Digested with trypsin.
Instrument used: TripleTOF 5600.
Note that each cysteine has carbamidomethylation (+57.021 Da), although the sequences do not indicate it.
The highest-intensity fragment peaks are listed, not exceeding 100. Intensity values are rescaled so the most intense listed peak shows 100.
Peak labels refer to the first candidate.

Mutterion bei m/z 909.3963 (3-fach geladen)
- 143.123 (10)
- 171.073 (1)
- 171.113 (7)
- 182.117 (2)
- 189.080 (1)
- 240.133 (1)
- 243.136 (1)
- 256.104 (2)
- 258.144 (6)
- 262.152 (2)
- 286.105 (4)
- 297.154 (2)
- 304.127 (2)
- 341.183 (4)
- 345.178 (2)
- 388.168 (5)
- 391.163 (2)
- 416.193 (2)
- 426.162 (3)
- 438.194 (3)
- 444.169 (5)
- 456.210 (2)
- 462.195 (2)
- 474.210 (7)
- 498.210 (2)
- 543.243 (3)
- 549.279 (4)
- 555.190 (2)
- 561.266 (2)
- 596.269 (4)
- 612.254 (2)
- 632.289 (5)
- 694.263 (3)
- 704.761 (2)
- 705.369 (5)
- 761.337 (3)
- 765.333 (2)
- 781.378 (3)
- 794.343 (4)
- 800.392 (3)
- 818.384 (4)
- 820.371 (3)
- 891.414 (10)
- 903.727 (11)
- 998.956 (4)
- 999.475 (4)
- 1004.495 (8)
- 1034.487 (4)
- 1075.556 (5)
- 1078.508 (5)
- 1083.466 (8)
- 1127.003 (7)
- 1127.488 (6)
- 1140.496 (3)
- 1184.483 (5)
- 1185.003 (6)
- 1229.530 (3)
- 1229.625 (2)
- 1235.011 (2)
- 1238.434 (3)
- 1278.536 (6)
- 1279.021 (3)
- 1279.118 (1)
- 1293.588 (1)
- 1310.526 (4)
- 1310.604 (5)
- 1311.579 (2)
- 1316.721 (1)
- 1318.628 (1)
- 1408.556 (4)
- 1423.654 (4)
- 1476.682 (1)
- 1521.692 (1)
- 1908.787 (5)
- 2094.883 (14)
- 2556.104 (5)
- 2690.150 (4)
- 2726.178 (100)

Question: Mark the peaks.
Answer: y2 +SR (262.152); y5 +S(ph)QH (694.263); y10 (1238.434); y12 +GL (1408.556); y16 (1908.787); y18 +SV (2094.883); y19^2+ +A (1083.466); y20^2+ +S (1127.003); y21^2+ +D (1184.483); y22^2+ +T (1235.011); y23 +S (2556.104); y23^2+ (1278.536); b2 +GI (171.113); b3 +S (258.144); b7 (632.289); b9 +SV (818.384); b13 (1318.628); y7-H3PO4 (781.378); y13-H3PO4 (1423.654); y18-H3PO4^2+ (998.956); y19-H3PO4^2+ (1034.487); y23-H3PO4^2+ (1229.530); b3-H2O (240.133); b4-H2O (341.183); b5-H2O (456.210); b6-H2O (543.243); b9-H2O (800.392); p-NH3^3+ (903.727); p (2726.178); int SASV (345.178)

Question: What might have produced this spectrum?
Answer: GISTDSASVNCLLGLEDDNAS(ph)QHSR
Certainty: probable
Alternatives: GISTDSASVNCLLGLEDDNASQHS(ph)R [outside chance]

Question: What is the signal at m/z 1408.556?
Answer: m/z 1408.556 is due to y12, that is, the last 12 residues (GLEDDNASQHSR), charge 1+.

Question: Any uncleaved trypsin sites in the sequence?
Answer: None present.

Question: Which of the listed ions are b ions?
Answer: b2, b3, b7, b9 and b13.